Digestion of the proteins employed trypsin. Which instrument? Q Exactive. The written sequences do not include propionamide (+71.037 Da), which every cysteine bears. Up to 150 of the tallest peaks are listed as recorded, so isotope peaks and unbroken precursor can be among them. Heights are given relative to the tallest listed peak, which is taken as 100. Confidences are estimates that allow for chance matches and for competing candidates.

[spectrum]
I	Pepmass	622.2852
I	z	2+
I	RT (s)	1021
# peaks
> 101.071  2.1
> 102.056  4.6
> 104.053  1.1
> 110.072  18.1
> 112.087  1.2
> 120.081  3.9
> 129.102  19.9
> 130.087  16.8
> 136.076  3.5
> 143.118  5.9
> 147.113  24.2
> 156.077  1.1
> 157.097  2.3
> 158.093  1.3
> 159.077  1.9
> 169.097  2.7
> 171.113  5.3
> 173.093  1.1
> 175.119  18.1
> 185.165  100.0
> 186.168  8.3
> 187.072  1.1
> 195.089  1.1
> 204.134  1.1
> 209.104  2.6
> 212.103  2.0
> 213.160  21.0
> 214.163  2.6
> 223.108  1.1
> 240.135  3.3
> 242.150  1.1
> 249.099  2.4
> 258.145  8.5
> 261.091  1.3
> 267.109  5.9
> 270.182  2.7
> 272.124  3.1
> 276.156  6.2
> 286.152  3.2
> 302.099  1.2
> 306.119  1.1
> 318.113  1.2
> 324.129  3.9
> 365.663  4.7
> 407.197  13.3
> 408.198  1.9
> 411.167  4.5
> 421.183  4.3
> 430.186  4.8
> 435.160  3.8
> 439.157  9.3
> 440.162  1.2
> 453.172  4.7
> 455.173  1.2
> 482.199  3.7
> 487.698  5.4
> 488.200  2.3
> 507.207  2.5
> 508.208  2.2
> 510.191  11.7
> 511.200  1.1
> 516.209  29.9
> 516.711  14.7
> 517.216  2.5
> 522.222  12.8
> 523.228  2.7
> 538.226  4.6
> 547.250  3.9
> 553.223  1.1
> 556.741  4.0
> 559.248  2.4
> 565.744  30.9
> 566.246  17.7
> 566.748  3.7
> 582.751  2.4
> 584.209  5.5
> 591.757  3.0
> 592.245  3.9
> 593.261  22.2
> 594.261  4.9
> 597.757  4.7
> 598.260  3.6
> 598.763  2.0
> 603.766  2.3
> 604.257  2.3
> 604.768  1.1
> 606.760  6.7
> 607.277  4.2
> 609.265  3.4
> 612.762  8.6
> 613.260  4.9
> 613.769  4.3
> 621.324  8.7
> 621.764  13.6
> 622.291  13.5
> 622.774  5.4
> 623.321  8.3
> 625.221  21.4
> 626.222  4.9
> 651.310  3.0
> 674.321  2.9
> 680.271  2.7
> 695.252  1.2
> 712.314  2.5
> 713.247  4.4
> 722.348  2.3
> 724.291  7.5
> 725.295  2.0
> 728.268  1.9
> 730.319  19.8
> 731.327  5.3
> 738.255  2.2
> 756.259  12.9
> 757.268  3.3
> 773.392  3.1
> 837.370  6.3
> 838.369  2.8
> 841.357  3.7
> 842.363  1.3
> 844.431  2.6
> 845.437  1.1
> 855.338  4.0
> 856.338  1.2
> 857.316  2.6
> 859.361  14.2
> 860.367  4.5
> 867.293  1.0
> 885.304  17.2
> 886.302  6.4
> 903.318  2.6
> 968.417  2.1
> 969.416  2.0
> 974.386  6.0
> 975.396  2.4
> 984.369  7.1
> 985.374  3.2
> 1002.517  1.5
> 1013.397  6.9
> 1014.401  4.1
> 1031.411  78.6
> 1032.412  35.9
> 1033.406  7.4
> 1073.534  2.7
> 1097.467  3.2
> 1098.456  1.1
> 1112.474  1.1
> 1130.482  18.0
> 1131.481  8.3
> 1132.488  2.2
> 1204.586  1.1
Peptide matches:
1) IVGDEHADMEK (confidence 0.99)
Chemical formula: C51H82N14O20S
Monoisotopic mass: 1242.5551 Da
Precursor error: +0.6 ppm
Bonds covered: 10 of 10
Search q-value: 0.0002
Ion assignments: 102.056 [imm E], 104.053 [imm M], 110.072 [imm H], 129.102 [y1-H2O], 130.087 [y1-NH3], 147.113 [y1], 157.097 [internal-VG], 159.077 [internal-AD-CO], 185.165 [a2], 186.168 [a2 isotope], 187.072 [internal-AD], 209.104 [internal-HA], 213.160 [b2], 214.163 [b2 isotope], 249.099 [internal-EH-H2O], 258.145 [y2-H2O], 261.091 [internal-ME], 267.109 [internal-EH], 270.182 [b3], 272.124 [internal-VGD], 276.156 [y2], 302.099 [internal-GDE], 318.113 [internal-ADM], 324.129 [internal-HAD], 365.663 [y6++], 407.197 [y3], 408.198 [y3 isotope], 421.183 [y7-H2O++], 430.186 [y7++], 439.157 [internal-GDEH], 440.162 [internal-GDEH isotope], 453.172 [internal-DEHA], 455.173 [internal-HADM], 487.698 [y8++], 488.200 [y8++ isotope], 507.207 [y9-H2O++], 516.209 [y9++], 516.711 [y9++ isotope], 517.216 [y9++ 2nd isotope], 522.222 [y4], 523.228 [y4 isotope], 556.741 [y10-H2O++], 565.744 [y10++], 566.246 [y10++ isotope], 566.748 [y10++ 2nd isotope], 593.261 [y5], 594.261 [y5 isotope], 651.310 [b6], 712.314 [y6-H2O], 722.348 [b7], 730.319 [y6], 731.327 [y6 isotope], 837.370 [b8], 838.369 [b8 isotope], 841.357 [y7-H2O], 842.363 [y7-H2O isotope], 859.361 [y7], 860.367 [y7 isotope], 968.417 [b9], 969.416 [b9 isotope], 974.386 [y8], 975.396 [y8 isotope], 1013.397 [y9-H2O], 1014.401 [y9-H2O isotope], 1031.411 [y9], 1032.412 [y9 isotope], 1097.467 [b10], 1112.474 [y10-H2O], 1130.482 [y10], 1131.481 [y10 isotope], 1132.488 [y10 2nd isotope]